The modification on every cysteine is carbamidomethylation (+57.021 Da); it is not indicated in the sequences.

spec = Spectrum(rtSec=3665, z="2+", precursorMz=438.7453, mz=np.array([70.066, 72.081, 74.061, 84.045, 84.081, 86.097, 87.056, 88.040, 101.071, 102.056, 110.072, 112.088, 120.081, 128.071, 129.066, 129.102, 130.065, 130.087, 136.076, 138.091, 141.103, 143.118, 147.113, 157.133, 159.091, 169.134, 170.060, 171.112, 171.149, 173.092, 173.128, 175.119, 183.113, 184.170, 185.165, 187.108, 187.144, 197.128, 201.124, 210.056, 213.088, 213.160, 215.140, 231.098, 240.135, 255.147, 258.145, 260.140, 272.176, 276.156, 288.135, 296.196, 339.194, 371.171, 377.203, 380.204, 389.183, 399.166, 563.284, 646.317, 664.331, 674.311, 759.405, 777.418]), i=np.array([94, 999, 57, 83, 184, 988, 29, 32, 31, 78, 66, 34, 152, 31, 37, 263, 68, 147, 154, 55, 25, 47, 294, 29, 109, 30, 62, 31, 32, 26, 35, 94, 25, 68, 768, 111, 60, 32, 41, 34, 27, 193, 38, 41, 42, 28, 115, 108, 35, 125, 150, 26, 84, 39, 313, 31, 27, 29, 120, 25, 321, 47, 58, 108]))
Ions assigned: y(1) 147.11 | y(2) 276.16 | y(3) 377.20 | y(4) 563.28 | y(5) 664.33 | y(6) 777.42 | b(2) 213.16 | y(1)-H2O 129.10 | y(1)-NH3 130.09 | y(2)-H2O 258.15 | y(5)-H2O 646.32 | y(6)-H2O 759.41 | y(6)-H2O++ 380.20 | b(3)-H2O 296.20 | a(2) 185.17 | int. LT-CO 187.14 | int. LT-H2O 197.13 | int. TE-H2O 213.09 | int. LT 215.14 | int. TE 231.10 | int. TW-CO 260.14 | int. TW 288.14 | int. TWT-H2O 371.17 | int. TWT 389.18 | imm. V 72.08 | imm. T 74.06 | imm. E-H2O 84.05 | imm. K-NH3 84.08 | imm. L/I 86.10 | imm. E 102.06 | imm. W 159.09
First choice: VLTWTEK (confident)
PTMs: none
Chemical formula: C41H65N9O12
Calculated mass: 875.4753 Da
Precursor error: +0.9 ppm
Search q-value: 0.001
Protein: Replication factor C subunit 4 (rfc-4, P53016)
Location: 14-20
Organism: Caenorhabditis elegans
Observed mass: 875.476 Da
Residues whose order the peaks leave open: none

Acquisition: Organisms in this study: Caenorhabditis elegans and Homo sapiens. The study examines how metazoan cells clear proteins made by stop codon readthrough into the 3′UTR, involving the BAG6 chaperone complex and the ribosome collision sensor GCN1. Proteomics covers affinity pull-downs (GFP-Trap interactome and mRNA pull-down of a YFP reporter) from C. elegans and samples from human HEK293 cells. Protease for the digest: trypsin. MS instrument: Q Exactive HF | fragmentation: HCD.